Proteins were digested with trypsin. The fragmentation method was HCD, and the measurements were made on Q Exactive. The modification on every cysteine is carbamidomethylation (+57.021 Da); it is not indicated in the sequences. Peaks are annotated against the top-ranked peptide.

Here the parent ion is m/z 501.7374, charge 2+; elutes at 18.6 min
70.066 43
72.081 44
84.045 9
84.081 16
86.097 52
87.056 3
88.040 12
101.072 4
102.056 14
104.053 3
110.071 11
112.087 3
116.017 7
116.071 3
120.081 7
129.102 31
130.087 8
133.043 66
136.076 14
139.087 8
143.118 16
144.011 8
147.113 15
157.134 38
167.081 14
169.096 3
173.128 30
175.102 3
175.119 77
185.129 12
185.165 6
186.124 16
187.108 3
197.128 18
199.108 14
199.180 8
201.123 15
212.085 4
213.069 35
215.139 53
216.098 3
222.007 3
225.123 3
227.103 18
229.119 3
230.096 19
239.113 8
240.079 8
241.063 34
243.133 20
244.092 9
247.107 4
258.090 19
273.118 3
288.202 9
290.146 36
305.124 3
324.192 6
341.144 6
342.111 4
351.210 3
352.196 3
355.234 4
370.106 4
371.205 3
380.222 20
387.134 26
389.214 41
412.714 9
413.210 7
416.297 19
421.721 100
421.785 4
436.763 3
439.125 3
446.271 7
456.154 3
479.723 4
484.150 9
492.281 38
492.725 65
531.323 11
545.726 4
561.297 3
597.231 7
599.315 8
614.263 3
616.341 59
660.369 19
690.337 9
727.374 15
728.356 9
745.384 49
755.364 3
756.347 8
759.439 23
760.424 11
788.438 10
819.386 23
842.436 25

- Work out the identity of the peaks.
  immonium P 70.066 | immonium V 72.081 | immonium E-H2O 84.045 | immonium L/I 86.097 | immonium N 87.056 | immonium D 88.040 | immonium E 102.056 | immonium R-NH3 112.087 | a1 133.043 | y1 175.119 | int. PE-CO 199.108 | int. EN-CO 216.098 | int. PE 227.103 | a2 230.096 | b2-H2O 240.079 | int. EN 244.092 | b2 258.090 | y2-NH3 273.118 | y2 290.146 | int. PEN 341.144 | y3-H2O 371.205 | b3 387.134 | y3 389.214 | y7-H2O²⁺ 412.714 | y7-NH3²⁺ 413.210 | y7²⁺ 421.721 | b4-NH3 484.150 | b5-NH3 597.231 | y5-NH3 599.315 | b5 614.263 | y5 616.341 | y6-H2O 727.374 | y6-NH3 728.356 | y6 745.384 | y7 842.436

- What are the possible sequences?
  CPENLVDR, 99%

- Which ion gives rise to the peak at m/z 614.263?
  Assignment for m/z 614.263: b5, i.e. the first 5 residues (CPENL), charge 1+.

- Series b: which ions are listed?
  b2, b3 and b5.

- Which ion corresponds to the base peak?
  The peak at m/z 421.721 is y7²⁺: the last 7 residues (PENLVDR), charge 2+.

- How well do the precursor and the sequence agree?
  The calculated m/z comes out at 501.7373, for an error of +0.2 ppm.